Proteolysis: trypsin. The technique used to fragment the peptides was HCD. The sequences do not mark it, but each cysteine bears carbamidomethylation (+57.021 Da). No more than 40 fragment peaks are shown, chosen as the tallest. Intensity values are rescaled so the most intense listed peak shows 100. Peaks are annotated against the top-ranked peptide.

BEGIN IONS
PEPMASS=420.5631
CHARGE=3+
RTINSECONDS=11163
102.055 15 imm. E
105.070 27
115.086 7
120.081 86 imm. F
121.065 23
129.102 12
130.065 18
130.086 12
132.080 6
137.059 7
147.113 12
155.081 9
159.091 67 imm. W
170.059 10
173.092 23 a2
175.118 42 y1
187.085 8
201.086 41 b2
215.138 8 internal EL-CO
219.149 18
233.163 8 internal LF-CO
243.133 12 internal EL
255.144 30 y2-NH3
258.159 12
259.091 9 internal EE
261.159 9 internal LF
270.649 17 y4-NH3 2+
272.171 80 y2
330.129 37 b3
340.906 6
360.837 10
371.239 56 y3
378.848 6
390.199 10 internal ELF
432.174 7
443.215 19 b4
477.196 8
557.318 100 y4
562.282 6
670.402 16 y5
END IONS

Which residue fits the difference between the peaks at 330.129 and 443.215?
The difference is 113.086, which corresponds to leucine or isoleucine (L/I), residue mass 113.084.

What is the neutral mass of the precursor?
(m/z − 1.00728) × 3 = 1258.667 Da.

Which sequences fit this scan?
AEELFLWVPR, confident

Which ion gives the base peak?
Peak m/z 557.318 -> y4: the last 4 residues (WVPR), charge 1+.